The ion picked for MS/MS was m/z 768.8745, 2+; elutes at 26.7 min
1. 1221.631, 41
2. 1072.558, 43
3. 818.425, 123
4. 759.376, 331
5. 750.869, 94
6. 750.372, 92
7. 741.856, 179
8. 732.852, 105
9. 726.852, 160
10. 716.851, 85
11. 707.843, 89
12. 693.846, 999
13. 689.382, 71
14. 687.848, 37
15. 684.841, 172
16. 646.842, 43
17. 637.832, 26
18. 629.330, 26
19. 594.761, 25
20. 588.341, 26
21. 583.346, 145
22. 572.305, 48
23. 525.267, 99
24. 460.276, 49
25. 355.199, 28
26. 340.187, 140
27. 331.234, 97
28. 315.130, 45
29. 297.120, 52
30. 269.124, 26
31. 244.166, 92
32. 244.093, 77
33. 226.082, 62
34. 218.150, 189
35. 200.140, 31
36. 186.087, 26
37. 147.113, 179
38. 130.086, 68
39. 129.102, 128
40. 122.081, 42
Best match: ENAGGK[Hex]ETQELAK (prob. 90%)
Modified residues: a hexose on K6; Molecular formula: C62H105N17O28; Error: +1.9 ppm; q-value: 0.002
What each peak is:
y2 218.15
y1 147.11
y1-H2O 129.10
y7 818.43
y3 331.23
b2 244.09
y6 689.38
y1-NH3 130.09
b2-H2O 226.08
b3-H2O 297.12
y4 460.28
b3 315.13
y2-H2O 200.14
int(AGG) 186.09
y5 588.34

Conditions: Material from Arabidopsis thaliana was analysed. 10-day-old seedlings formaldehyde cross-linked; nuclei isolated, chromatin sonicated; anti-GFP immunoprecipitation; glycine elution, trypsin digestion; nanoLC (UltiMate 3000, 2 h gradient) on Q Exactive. Recorded for this sample: material: seedling nuclei; time: 10 days old; genotype: DEK3-GFP wild type; treatment: GFP immunoprecipitation; extract: anti-GFP pull-down of cross-linked nuclear extract. Protease used: trypsin. Run on Q Exactive, fragmented with HCD.